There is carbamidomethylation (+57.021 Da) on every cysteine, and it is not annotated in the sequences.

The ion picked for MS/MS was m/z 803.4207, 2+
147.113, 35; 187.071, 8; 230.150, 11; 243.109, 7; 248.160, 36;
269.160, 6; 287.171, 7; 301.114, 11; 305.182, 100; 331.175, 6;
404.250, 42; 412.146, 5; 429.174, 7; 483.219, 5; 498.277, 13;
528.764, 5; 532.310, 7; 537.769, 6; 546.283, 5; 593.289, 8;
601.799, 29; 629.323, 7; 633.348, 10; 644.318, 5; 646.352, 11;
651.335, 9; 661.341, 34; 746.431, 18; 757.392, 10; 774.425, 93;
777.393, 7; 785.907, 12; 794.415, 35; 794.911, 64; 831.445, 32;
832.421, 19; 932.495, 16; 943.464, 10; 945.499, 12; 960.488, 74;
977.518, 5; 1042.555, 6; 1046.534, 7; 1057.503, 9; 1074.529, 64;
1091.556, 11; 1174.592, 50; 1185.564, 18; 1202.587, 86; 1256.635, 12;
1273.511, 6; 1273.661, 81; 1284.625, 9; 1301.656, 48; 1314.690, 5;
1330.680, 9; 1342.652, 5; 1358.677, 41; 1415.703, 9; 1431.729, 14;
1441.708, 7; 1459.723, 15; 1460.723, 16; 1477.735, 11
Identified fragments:
- 305.182: y3
- 774.425: b6
- 1202.587: b10
- 1273.661: a11
- 960.488: b8
- 794.911: precursor-NH3^2
- 1074.529: b9
- 1174.592: a10
- 1301.656: b11
- 404.250: y4
- 1358.677: b12
- 248.160: y2
- 147.113: y1
- 794.415: precursor-H2O^2
- 661.341: b5
- 831.445: b7
- 601.799: b10^2
- 832.421: y8
- 746.431: a6
- 1185.564: b10-NH3
- 1460.723: b13 iso1
- 932.495: a8
- 1459.723: b13
- 1431.729: y13-H2O
- 498.277: b4
- 945.499: y9
- 301.114: internal GEN
- 230.150: y2-H2O
- 646.352: y6
- 757.392: b6-NH3
- 633.348: a5
- 943.464: b8-NH3
- 1330.680: a12
- 1284.625: b11-NH3
- 1057.503: b9-NH3
- 651.335: b11^2
- 593.289: b10-NH3^2
- 187.071: internal GE
- 243.109: internal NQ
- 532.310: y5
- 629.323: y6-NH3
- 1046.534: a9
- 429.174: internal GENQ
- 287.171: y3-H2O
- 1441.708: b13-H2O
- 537.769: b9^2
- 644.318: b5-NH3
- 528.764: b9-H2O^2
Peptide: RINNYLGENQVGTK
Estimated confidence: 0.99
Modifications: none | Calculated mass: 1604.8271 Da | Precursor mass error: -0.1 ppm | Matched intensity: 92% | Bond coverage: 10 of 13 | Taxon: Flavobacterium johnsoniae | Neutral mass: 1604.827 Da | Order not fixed by the main ion series: R1-N4

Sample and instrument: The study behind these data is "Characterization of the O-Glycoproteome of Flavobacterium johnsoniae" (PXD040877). The analysed material came from Flavobacterium johnsoniae UW101. Sample details: strain: UW101; extract: SDS-PAGE gel bands, trypsin digest. Cleaved with trypsin. Note that the instrument was Orbitrap Fusion Lumos.